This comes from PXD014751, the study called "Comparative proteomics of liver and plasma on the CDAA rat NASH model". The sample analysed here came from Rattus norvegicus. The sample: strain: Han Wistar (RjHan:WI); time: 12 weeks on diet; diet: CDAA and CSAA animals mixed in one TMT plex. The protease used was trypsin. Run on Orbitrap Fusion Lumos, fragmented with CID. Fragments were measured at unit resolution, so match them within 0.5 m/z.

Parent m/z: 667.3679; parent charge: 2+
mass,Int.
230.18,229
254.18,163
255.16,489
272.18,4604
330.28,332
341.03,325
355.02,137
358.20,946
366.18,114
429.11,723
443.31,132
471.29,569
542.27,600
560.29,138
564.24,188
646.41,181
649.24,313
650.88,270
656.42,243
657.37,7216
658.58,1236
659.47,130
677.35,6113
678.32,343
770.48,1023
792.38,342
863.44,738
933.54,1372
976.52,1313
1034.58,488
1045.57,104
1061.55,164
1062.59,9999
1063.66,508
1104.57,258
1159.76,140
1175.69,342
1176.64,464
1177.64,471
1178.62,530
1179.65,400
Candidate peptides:
* (tmt)-QLADLYEPR: high
Modifications: a TMT 6/10/11-plex tag on the N-terminus; Error: -2.1 ppm; Intensity explained: 84%; Backbone bonds with an ion: 7 of 8; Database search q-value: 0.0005; Source protein: Electrogenic aspartate/glutamate antiporter SLC25A13, mitochondrial (Slc25a13, F1LZW6); Residues: 274-282; Organism: Rattus norvegicus; Specificity: one end was not made by the enzyme
Fragment annotation:
b7 1062.59
b4 657.37
y5 677.35
y2 272.18
b6 933.54
y8 976.52
b5 770.48
b1 358.20
y7 863.44
b3 542.27
b2 471.29
b7 isotope 1063.66
y2-NH3 255.16
a7 1034.58
y5 isotope 678.32
y6 792.38
a1 330.28
y2-H2O 254.18
a2 443.31
b7-NH3 1045.57